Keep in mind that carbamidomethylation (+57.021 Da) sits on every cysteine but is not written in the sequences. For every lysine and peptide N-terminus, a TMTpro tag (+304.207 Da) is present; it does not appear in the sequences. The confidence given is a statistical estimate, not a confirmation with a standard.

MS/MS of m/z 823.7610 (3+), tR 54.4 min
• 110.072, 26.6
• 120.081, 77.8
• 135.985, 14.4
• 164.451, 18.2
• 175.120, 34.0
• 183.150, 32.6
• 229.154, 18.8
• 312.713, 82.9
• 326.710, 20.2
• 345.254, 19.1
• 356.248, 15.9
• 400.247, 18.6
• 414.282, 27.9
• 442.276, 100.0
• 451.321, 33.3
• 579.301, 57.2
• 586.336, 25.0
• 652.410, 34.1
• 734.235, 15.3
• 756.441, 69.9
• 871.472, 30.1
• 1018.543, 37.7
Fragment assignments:
110.072 imm. H
120.081 imm. F
175.120 y1
326.710 b3++
400.247 b4++
414.282 a1
442.276 b1
579.301 b7++
586.336 y6
652.410 b3
756.441 y8
871.472 y9
1018.543 y10
ID: HPIFNEDFFFDGLGPASVR
Reliability: firm
Runners-up: none
PTMs: only the fixed ones
Theoretical neutral mass: 2468.2449 Da
Intensity explained: 69%
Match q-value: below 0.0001
Observed mass: 2468.261 Da
Residues whose order the peaks leave open: P2-I3, N5-D7, G12-L13, G14-V18

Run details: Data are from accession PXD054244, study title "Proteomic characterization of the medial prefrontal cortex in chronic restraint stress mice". Sample organism: Mus musculus. Sample conditions: material: medial prefrontal cortex. Proteolysis: trypsin. Note that the instrument was Orbitrap Fusion Lumos.